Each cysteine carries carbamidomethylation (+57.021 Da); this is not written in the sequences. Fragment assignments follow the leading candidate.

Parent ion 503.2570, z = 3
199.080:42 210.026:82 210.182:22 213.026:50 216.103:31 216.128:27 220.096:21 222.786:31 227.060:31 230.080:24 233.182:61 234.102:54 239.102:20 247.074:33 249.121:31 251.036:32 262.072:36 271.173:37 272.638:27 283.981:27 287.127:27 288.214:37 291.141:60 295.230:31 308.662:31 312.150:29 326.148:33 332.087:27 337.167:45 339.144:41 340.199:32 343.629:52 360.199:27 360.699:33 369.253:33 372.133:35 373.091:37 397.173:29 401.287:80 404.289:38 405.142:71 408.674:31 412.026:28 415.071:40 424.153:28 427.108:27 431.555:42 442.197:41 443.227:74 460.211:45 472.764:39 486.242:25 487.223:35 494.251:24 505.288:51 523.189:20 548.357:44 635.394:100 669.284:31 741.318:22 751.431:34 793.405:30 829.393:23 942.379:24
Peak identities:
401.29 y3 +ILR
548.36 y4 +F
635.39 y5 +S
443.23 b4
271.17 y2-NH3
741.32 b6-NH3
942.38 b8-H2O
Best match: NTNLEWDSFILR
Posterior probability: 90%
PTMs: none
Calculated mass: 1506.7467 Da
Explained intensity: 16%
From protein: Phosphatidylinositol 4,5-bisphosphate-binding protein SLM2 (SLM2, P53955)
Protein's organism: Saccharomyces cerevisiae

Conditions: Taxon: Saccharomyces cerevisiae. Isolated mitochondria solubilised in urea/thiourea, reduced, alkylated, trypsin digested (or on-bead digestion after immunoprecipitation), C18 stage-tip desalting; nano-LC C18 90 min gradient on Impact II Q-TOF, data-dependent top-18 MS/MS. Sample conditions: material: mitochondria. Protease for the digest: trypsin. The peptides were measured on impact II. Fragment m/z values are singly charged equivalents where a charge could be assigned, and as recorded otherwise.